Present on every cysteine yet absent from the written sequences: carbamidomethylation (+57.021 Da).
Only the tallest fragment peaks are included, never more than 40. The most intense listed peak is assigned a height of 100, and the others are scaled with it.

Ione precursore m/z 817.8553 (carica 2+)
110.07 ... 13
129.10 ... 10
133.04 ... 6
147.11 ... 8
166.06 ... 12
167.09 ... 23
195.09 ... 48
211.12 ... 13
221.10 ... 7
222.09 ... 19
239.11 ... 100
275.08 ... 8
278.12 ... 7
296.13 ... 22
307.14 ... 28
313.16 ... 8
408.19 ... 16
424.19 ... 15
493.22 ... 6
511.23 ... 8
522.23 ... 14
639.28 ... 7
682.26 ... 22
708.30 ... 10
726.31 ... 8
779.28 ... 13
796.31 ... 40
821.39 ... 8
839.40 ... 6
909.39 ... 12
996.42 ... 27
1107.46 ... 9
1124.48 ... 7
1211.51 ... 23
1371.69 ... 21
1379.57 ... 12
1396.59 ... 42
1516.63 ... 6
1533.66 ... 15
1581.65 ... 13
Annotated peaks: 147.11 [y_1 +K], 307.14 [y_2 +C], 408.19 [y_3 +T], 522.23 [y_4 +N], 682.26 [y_5 +C], 796.31 [y_6 +N], 909.39 [y_7 +I], 996.42 [y_8 +S], 1124.48 [y_9 +Q], 1211.51 [y_10 +S], 1396.59 [y_12 +GQ], 1533.66 [y_13 +H], 239.11 [b_2 +TH], 296.13 [b_3 +G], 424.19 [b_4 +Q], 511.23 [b_5 +S], 639.28 [b_6 +Q], 726.31 [b_7 +S], 839.40 [b_8 +I], 129.10 [y_1-H2O], 779.28 [y_6-NH3], 1107.46 [y_9-NH3], 1379.57 [y_12-NH3], 1516.63 [y_13-NH3], 221.10 [b_2-H2O], 278.12 [b_3-H2O], 493.22 [b_5-H2O], 708.30 [b_7-H2O], 821.39 [b_8-H2O], 211.12 [a_2], 167.09 [internal-HG-CO], 195.09 [internal-HG], 275.08 [internal-NC], 110.07 [immonium H], 133.04 [immonium C(cam)]
Match: THGQSQSINCNTCK
Confidence: very high, 99%
Other contenders: none close
Bonds covered: 13 of 13
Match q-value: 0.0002
Neutral mass: 1633.696 Da

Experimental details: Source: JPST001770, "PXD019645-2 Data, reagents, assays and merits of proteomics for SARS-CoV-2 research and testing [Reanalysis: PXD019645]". Proteins were proteolysed with trypsin. Data were collected on Orbitrap Fusion Lumos.